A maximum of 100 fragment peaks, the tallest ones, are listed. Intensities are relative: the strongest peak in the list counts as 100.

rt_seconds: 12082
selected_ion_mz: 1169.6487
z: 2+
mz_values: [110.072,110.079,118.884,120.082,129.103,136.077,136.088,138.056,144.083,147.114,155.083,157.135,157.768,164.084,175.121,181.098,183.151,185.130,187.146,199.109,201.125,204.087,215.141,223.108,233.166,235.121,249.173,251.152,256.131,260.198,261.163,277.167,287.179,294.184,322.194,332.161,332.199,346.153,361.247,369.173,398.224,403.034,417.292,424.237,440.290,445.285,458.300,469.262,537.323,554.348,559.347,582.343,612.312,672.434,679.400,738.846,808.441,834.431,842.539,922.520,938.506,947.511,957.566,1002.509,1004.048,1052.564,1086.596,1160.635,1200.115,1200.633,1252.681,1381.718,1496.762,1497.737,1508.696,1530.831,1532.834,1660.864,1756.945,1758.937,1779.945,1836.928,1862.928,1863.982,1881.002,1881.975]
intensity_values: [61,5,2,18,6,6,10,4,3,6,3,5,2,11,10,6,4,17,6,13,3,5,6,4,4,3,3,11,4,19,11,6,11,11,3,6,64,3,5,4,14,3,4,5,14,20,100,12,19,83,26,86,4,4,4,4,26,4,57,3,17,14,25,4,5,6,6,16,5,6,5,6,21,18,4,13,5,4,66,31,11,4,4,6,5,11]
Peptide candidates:
  AIFLHPEPFSIEN(deam)GLLTPTLK, probability 0.99
Mods: deamidation on N13
Molecular formula: C111H172N24O31
Monoisotopic mass: 2337.2620 Da
Protein: Long-chain-fatty-acid--CoA ligase 5 (ACSL5, Q9ULC5)
Residues: 640-660
Neutral mass: 2337.283 Da
Order not shown by the fragments: A1-I2, P8-F9, S10-I11, G14-L15
Fragment ions: 458.300 is y4+, 582.343 is b5+, 554.348 is a5+, 1756.945 is y16+, 332.199 is b3+, 110.072 is immonium H, 842.539 is y8+, 559.347 is y5+, 808.441 is b7+, 957.566 is y9+, 1496.762 is b13+, 445.285 is b4+, 260.198 is y2+, 120.082 is immonium F, 185.130 is b2+, 938.506 is y17-H2O++, 1160.635 is precursor-H2O++, 398.224 is int FLH, 440.290 is y4-H2O+, 947.511 is y17++, 199.109 is int TP, 251.152 is int LH, 261.163 is int IF, 1779.945 is b16+, 129.103 is y1-H2O+, 181.098 is int TP-H2O, 215.141 is int LT, 147.114 is y1+, 1863.982 is b17-NH3+, 187.146 is int LT-CO, 332.161 is int PFS, 1381.718 is b12+, 1052.564 is b9+, 157.135 is a2+, 1881.002 is b17+, 1252.681 is b11+, 361.247 is y3+, 1004.048 is y18++, 679.400 is b6+, 233.166 is int IF-CO, 417.292 is a4+, 672.434 is y6+, 201.125 is int SI, 235.121 is int HP

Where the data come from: This one is from Homo sapiens. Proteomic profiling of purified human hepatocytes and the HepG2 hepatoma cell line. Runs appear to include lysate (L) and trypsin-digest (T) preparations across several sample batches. Sample conditions: method: Q Exactive, LC-MS/MS. Digestion was done with trypsin. Fragmentation was done with HCD.